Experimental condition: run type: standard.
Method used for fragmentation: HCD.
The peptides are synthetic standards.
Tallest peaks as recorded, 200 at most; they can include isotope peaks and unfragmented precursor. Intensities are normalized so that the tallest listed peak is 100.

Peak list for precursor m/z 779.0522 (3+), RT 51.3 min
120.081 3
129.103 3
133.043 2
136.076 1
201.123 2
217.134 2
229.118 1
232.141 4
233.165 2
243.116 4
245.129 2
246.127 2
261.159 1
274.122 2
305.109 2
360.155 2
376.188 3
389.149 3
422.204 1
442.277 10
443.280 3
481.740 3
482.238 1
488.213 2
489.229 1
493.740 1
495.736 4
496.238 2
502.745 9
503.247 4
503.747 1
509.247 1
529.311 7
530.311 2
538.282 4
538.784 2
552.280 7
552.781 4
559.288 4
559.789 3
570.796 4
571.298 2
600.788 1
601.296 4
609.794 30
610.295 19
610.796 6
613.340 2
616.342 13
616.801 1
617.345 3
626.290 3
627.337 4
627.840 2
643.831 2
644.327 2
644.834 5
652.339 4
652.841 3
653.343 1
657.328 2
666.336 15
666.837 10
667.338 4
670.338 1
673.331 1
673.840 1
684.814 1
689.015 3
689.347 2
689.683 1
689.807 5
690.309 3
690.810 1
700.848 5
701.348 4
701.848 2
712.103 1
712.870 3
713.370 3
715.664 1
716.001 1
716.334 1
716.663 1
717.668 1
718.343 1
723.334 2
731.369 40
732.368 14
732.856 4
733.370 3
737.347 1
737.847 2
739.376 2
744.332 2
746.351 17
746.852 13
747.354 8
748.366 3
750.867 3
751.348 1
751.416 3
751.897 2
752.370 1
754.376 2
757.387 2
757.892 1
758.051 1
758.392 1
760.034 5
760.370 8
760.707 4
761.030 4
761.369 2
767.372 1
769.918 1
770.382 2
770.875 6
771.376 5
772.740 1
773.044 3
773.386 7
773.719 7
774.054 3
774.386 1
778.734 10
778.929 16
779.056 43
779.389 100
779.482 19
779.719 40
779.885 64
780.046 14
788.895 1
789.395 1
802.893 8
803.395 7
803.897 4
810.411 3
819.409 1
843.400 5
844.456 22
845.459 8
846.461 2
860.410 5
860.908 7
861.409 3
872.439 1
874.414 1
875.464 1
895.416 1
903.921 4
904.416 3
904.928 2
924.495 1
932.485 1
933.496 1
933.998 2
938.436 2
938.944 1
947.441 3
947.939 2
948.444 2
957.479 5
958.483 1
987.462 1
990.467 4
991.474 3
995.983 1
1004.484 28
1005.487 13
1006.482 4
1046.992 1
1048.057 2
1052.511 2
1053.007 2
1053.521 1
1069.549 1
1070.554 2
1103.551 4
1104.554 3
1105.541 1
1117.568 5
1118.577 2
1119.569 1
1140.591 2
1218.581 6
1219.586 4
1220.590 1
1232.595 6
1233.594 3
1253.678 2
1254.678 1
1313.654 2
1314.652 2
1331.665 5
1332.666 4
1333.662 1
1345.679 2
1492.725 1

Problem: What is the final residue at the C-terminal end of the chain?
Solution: Arginine, symbol R.

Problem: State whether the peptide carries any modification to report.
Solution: Yes. Modification entry: carbamidomethylation on C12.

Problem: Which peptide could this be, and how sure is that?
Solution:
* DTKHDFVFLDIC[Carbamidomethyl]IDSSPIGR [0.99]

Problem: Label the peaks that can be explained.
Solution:
m/z 232.141: y2
m/z 442.277: y4
m/z 529.311: y5
m/z 616.342: y6
m/z 731.369: y7
m/z 844.456: y8
m/z 1004.484: y9
m/z 502.745: y9^2
m/z 1117.568: y10
m/z 559.288: y10^2
m/z 1232.595: y11
m/z 616.801: y11^2
m/z 1345.679: y12
m/z 744.332: b6
m/z 843.400: b7
m/z 422.204: b7^2
m/z 990.467: b8
m/z 495.736: b8^2
m/z 1103.551: b9
m/z 552.280: b9^2
m/z 1218.581: b10
m/z 609.794: b10^2
m/z 1331.665: b11
m/z 666.336: b11^2
m/z 746.351: b12^2
m/z 802.893: b13^2
m/z 860.410: b14^2
m/z 903.921: b15^2
m/z 947.441: b16^2
m/z 1052.511: b18^2
m/z 987.462: y9-NH3
m/z 493.740: y9-H2O^2
m/z 600.788: b10-H2O^2
m/z 1313.654: b11-H2O
m/z 657.328: b11-H2O^2
m/z 737.347: b12-H2O^2
m/z 895.416: b15-NH3^2
m/z 938.436: b16-H2O^2
m/z 716.334: a6
m/z 773.044: precursor-H2O^3
m/z 779.056: precursor^3
m/z 201.123: internal LD-CO
m/z 229.118: internal LD
m/z 233.165: internal FL-CO
m/z 246.127: internal IC[Carbamidomethyl]-CO
m/z 261.159: internal FL
m/z 274.122: internal IC[Carbamidomethyl]
m/z 376.188: internal FLD
m/z 389.149: internal DIC[Carbamidomethyl]
m/z 482.238: internal TKHD
m/z 120.081: imm(F)
m/z 133.043: imm(C(cam))
m/z 443.280: y4 13C
m/z 496.238: b8^2 13C
m/z 503.247: y9^2 13C
m/z 503.747: y9^2 13C2
m/z 530.311: y5 13C
m/z 552.781: b9^2 13C
m/z 559.789: y10^2 13C
m/z 610.295: b10^2 13C
m/z 610.796: b10^2 13C2
m/z 617.345: y6 13C
m/z 666.837: b11^2 13C
m/z 667.338: b11^2 13C2
m/z 732.368: y7 13C
m/z 733.370: y7 13C2
m/z 737.847: b12-H2O^2 13C
m/z 746.852: b12^2 13C
m/z 747.354: b12^2 13C2
m/z 779.389: precursor^3 13C
m/z 779.719: precursor^3 13C2
m/z 780.046: precursor^3 13C3
m/z 803.395: b13^2 13C
m/z 803.897: b13^2 13C2
m/z 845.459: y8 13C
m/z 846.461: y8 13C2
m/z 860.908: b14^2 13C
m/z 861.409: b14^2 13C2
m/z 904.416: b15^2 13C
m/z 938.944: b16-H2O^2 13C
m/z 947.939: b16^2 13C
m/z 948.444: b16^2 13C2
m/z 991.474: b8 13C
m/z 1005.487: y9 13C
m/z 1006.482: y9 13C2
m/z 1053.007: b18^2 13C
m/z 1104.554: b9 13C
m/z 1118.577: y10 13C
m/z 1219.586: b10 13C
m/z 1220.590: b10 13C2
m/z 1233.594: y11 13C
m/z 1314.652: b11-H2O 13C
m/z 1332.666: b11 13C
m/z 1333.662: b11 13C2

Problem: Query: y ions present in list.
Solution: y2, y4, y5, y6, y7, y8, y9, y10, y11 and y12.

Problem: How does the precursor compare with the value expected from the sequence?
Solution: The expected m/z is 779.0511, making the error +1.4 ppm.

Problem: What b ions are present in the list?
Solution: b6, b7, b8, b9, b10, b11, b12, b13, b14, b15, b16 and b18.

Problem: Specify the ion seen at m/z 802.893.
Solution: Ion: b13^2. m/z: 802.893. Corresponds to the first 13 residues (DTKHDFVFLDICI), charge 2+.